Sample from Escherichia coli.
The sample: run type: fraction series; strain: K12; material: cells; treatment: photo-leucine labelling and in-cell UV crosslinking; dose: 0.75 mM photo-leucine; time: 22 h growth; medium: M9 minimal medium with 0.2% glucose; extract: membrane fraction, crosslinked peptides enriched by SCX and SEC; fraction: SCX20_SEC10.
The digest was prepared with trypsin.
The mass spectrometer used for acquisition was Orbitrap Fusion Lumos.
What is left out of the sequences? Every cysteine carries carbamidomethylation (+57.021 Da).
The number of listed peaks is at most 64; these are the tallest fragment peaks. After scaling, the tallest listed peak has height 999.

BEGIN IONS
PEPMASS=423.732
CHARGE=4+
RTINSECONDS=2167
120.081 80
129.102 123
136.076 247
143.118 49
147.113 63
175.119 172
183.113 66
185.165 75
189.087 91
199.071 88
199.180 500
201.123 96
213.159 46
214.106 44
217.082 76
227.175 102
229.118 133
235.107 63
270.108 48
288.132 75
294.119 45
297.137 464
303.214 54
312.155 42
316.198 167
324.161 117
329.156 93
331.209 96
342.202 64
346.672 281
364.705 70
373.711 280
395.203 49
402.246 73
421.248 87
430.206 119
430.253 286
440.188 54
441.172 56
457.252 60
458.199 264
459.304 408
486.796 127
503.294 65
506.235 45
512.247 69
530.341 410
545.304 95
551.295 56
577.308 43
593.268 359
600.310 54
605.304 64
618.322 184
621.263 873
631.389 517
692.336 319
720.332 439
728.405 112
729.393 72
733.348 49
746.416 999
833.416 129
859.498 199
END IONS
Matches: {"DGREYVLIDTAGVRK": "very high, 99%"}
Elemental formula: C73H122N22O24
Monoisotopic mass: 1690.9002 Da
Matched intensity: 77%
Backbone bonds with an ion: 11 of 14
Measured neutral mass: 1690.899 Da
Stretches of unproven order: D1-R3, G12-V13
Peak annotations: 147.113 -> y1+, 303.214 -> y2+, 459.304 -> y4+, 530.341 -> y5+, 631.389 -> y6+, 316.198 -> y6++, 746.416 -> y7+, 373.711 -> y7++, 859.498 -> y8+, 430.253 -> y8++, 486.796 -> y9++, 329.156 -> b3+, 458.199 -> b4+, 621.263 -> b5+, 720.332 -> b6+, 833.416 -> b7+, 129.102 -> y1-H2O+, 728.405 -> y7-H2O+, 729.393 -> y7-NH3+, 364.705 -> y7-H2O++, 421.248 -> y8-H2O++, 440.188 -> b4-H2O+, 441.172 -> b4-NH3+, 430.206 -> a4+, 593.268 -> a5+, 692.336 -> a6+, 185.165 -> int(VL-CO), 189.087 -> int(DT-CO), 199.071 -> int(DT-H2O), 199.180 -> int(LI-CO), 201.123 -> int(ID-CO), 213.159 -> int(VL), 217.082 -> int(DT), 227.175 -> int(LI), 229.118 -> int(ID), 342.202 -> int(LID), 506.235 -> int(GREY), 136.076 -> Y immonium